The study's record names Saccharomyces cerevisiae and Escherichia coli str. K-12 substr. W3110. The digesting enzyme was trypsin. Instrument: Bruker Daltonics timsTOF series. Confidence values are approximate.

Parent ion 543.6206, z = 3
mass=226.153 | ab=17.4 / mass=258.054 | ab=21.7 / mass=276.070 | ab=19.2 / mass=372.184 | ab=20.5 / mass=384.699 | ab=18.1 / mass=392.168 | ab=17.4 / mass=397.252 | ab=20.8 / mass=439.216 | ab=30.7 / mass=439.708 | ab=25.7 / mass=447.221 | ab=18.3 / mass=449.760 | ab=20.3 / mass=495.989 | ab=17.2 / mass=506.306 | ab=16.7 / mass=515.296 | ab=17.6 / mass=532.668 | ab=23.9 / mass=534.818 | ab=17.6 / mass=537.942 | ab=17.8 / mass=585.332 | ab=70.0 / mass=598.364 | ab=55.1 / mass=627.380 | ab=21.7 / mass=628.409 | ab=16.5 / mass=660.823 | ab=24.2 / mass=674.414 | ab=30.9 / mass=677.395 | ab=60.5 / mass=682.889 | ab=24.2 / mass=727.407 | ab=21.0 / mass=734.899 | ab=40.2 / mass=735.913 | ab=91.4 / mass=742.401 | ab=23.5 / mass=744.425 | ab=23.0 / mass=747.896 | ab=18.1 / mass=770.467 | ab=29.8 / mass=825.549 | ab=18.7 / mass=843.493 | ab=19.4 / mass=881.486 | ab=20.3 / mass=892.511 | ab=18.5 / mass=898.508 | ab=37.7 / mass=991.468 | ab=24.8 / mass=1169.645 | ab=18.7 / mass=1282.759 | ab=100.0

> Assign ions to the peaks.
627.380 (y5), 742.401 (y6), 898.508 (y7), 449.760 (y7(2+)), 506.306 (y8(2+)), 1169.645 (y10), 585.332 (y10(2+)), 1282.759 (y11), 677.395 (y12(2+)), 734.899 (y13(2+)), 276.070 (b2), 881.486 (y7-NH3), 258.054 (b2-H2O), 537.942 (precursor-NH3(3+))

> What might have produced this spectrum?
{"C[+57.0215]DALGTIRDIIEPR": "99%"}

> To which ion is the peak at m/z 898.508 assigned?
The m/z 898.508 peak is y7, meaning the last 7 residues (RDIIEPR), charge 1+.